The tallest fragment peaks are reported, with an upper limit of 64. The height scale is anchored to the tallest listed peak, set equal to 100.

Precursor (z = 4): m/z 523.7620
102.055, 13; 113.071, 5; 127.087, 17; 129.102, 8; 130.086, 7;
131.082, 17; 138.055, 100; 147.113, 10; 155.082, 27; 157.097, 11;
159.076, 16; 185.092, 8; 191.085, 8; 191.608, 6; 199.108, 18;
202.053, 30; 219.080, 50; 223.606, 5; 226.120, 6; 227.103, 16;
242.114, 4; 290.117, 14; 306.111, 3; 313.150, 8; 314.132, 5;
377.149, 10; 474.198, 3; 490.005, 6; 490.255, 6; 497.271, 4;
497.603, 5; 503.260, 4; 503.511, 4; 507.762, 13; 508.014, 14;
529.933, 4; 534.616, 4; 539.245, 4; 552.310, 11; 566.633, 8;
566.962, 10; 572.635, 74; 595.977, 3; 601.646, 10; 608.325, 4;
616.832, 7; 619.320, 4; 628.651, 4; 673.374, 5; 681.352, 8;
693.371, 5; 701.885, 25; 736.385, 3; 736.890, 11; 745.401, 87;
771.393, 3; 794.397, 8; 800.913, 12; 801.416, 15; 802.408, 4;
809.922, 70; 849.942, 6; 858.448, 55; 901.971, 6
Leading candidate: AM(ox)ASPESGLEVRDRMWLK (prob. 99%)
Modified residues: oxidation on M2 | Formula: C89H146N26O28S2 | Calculated mass: 2091.0241 Da | Share of listed intensity explained: 74% | Bond coverage: 10 of 17 | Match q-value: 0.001 | Species: Homo sapiens
What each peak is:
147.113	y1
552.310	y8 2+
616.832	y9 2+
673.374	y10 2+
701.885	y11 2+
745.401	y12 2+
497.271	y12 3+
809.922	y13 2+
858.448	y14 2+
572.635	y14 3+
901.971	y15 2+
601.646	y15 3+
219.080	b2
290.117	b3
377.149	b4
474.198	b5
129.102	y1-H2O
130.086	y1-NH3
608.325	y9-NH3 2+
693.371	y11-NH3 2+
736.890	y12-NH3 2+
800.913	y13-H2O 2+
801.416	y13-NH3 2+
849.942	y14-NH3 2+
155.082	b2-CH4SO
226.120	b3-CH4SO
313.150	b4-CH4SO
539.245	b6-CH4SO
191.085	a2
507.762	prec-CH4SO 4+
131.082	internal-AS-CO
157.097	internal-SP-CO
159.076	internal-AS
185.092	internal-SP
199.108	internal-PE-CO
227.103	internal-PE
306.111	internal-M(ox)AS
314.132	internal-SPE
102.055	imm. E
497.603	y12 3+ M+1
508.014	prec-CH4SO 4+ M+1

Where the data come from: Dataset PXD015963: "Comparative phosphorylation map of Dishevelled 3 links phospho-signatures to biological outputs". The sample comes from Homo sapiens. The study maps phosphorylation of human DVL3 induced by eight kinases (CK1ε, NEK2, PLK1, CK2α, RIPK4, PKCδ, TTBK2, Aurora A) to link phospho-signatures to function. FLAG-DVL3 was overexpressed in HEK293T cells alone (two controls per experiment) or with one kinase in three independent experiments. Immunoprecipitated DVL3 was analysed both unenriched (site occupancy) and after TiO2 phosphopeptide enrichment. Sample details: strain: HEK293T; material: cells, anti-FLAG immunoprecipitate (DVL3 gel band); genotype: FLAG-DVL3 overexpression; treatment: CK2α co-expression; extract: unenriched digest. Protein cleavage by trypsin. Setup: LTQ Orbitrap Elite, HCD.